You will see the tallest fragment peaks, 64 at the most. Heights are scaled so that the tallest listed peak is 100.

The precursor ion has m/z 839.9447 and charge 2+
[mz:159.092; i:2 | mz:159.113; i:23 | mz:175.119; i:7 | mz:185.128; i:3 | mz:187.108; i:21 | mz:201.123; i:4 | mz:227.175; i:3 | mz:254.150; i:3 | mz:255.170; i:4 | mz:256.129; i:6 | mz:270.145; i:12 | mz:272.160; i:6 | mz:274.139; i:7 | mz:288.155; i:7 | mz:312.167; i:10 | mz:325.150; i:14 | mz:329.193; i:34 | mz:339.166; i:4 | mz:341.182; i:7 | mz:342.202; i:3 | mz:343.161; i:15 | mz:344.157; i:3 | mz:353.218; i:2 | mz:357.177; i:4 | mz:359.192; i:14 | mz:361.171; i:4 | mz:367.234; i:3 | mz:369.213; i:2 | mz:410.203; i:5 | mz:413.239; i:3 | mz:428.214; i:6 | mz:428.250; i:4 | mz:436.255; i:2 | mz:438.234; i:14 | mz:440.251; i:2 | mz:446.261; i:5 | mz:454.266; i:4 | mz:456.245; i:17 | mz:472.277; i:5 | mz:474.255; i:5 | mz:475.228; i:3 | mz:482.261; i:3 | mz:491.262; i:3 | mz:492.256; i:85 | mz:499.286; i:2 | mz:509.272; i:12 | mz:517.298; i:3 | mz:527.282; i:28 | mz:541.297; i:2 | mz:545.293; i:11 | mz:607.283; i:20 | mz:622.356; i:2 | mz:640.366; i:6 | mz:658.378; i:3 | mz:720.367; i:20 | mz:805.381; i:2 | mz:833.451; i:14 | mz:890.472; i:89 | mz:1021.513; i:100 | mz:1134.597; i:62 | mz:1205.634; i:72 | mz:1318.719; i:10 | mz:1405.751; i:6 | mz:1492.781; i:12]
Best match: SVSSLAIMGLIDFP[+15.9949]GR
Chance of being right: 0.99
Other contenders: none in contention
Chemical formula: C74H123N19O23S | Precursor mass error: -0.7 ppm | Neutral mass: 1677.875 Da | Residues whose order the peaks leave open: S1-V2, F13-G15
Marked peaks:
ion	m/z
y9	1021.513
y8	890.472
y4	492.256
y11	1205.634
y10	1134.597
b6-H2O	527.282
a2	159.113
b2	187.108
y5	607.283
y6	720.367
b5-H2O	456.245
b4-H2O	343.161
y7	833.451
internal SSLA	359.192
internal SSL-H2O	270.145
y14	1492.781
b6	545.293
y12	1318.719
y1	175.119
b3	274.139
internal SSL	288.155
y13	1405.751
b7-H2O	640.366
internal SLA	272.160
b3-H2O	256.129
a5	446.261
b5	474.255
internal SL	201.123
b4	361.171
internal SLA-H2O	254.150
b7	658.378
internal LA	185.128
y4-NH3	475.228
a6	517.298
internal LID	342.202
internal LI	227.175

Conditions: The protease used was trypsin. Instrument used: Q Exactive HF. Fragmentation used: HCD.